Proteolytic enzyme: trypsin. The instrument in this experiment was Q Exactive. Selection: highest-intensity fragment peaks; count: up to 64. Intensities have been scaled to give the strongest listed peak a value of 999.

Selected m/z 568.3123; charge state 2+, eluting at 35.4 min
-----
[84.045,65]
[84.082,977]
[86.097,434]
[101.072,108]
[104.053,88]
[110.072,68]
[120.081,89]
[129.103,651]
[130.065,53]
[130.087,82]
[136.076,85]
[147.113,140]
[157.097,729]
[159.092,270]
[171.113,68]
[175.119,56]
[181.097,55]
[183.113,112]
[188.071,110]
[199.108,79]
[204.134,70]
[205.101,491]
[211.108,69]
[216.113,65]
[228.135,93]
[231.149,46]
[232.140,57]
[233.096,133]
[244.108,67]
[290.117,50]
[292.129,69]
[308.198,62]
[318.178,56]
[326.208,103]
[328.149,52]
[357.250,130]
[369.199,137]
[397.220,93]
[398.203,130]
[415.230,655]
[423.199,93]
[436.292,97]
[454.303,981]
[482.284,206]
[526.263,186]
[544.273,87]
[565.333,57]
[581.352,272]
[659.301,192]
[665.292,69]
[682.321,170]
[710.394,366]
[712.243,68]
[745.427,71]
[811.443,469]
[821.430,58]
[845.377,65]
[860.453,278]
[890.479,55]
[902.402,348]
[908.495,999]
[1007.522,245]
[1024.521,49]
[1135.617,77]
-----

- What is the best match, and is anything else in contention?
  {"KFDYQPPLK": "near certain"}

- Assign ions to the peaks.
    84.05 Imm-Q-NH3
  84.08 Imm-K-NH3
  86.10 Imm-L/I
  101.07 Imm-Q
  120.08 Imm-F
  129.10 y1-H2O
  130.09 y1-NH3
  136.08 Imm-Y
  147.11 y1
  308.20 internal-PPL
  357.25 y3
  436.29 y4-H2O
  454.30 y4
  565.33 y5-NH3
  665.29 b5-NH3
  682.32 b5
  745.43 y6
  860.45 y7
  1007.52 y8
  1135.62 precursor
Apparently also in the isolation window: TMGWDEPNGK, 2+, precursor 567.75. Ions: y2 204.13, b2 233.10, b3 290.12, y3 318.18, y4 415.23, y5 544.27, y6 659.30, y7 845.38, y8 902.40